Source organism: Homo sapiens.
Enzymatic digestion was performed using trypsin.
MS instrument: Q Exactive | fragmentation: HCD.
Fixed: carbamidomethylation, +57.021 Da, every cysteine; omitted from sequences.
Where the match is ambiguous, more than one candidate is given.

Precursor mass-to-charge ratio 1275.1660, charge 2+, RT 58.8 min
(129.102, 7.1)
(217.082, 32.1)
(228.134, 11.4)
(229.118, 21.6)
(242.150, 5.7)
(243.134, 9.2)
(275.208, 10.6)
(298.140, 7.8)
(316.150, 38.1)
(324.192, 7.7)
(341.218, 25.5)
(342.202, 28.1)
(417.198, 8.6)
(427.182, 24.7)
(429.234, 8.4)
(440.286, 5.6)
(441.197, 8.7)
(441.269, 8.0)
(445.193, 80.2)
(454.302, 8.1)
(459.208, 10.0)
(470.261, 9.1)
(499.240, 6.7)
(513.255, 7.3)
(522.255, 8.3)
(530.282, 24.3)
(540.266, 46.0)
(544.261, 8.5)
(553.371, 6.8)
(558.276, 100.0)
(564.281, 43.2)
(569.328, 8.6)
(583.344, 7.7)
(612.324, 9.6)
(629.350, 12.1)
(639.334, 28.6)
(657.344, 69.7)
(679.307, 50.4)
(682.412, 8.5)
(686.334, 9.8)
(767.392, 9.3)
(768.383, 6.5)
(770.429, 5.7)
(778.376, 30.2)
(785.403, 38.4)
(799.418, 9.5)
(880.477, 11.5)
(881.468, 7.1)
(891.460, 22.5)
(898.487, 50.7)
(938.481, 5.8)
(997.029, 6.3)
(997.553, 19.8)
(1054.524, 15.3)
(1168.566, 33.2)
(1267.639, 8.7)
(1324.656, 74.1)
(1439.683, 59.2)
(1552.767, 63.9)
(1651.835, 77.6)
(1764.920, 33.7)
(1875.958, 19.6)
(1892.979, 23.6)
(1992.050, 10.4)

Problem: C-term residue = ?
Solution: K, lysine.

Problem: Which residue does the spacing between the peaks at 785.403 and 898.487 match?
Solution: The interval measures 113.084 and matches leucine or isoleucine (L/I), residue mass 113.084.

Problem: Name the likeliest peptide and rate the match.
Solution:
- SEVELVQIVIDGVNYLVDCEKK - 99%

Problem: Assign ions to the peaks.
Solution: 275.208 y2, 564.281 y4, 679.307 y5, 778.376 y6, 891.460 y7, 1054.524 y8, 1168.566 y9, 1267.639 y10, 1324.656 y11, 1439.683 y12, 1552.767 y13, 1651.835 y14, 1764.920 y15, 1892.979 y16, 1992.050 y17, 217.082 b2, 316.150 b3, 445.193 b4, 558.276 b5, 657.344 b6, 785.403 b7, 898.487 b8, 997.553 b9, 129.102 y1-H2O, 1875.958 y16-NH3, 938.481 y16-NH3^2, 298.140 b3-H2O, 427.182 b4-H2O, 540.266 b5-H2O, 639.334 b6-H2O, 767.392 b7-H2O, 768.383 b7-NH3, 880.477 b8-H2O, 881.468 b8-NH3, 417.198 a4, 530.282 a5, 629.350 a6, 228.134 internal VQ, 229.118 internal EV, 242.150 internal QI, 243.134 internal EL, 324.192 internal VEL-H2O, 341.218 internal LVQ, 342.202 internal VEL, 440.286 internal VQIV, 441.269 internal VELV, 454.302 internal LVQI, 470.261 internal ELVQ

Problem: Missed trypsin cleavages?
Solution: Missed cleavage count: 1; located after K21.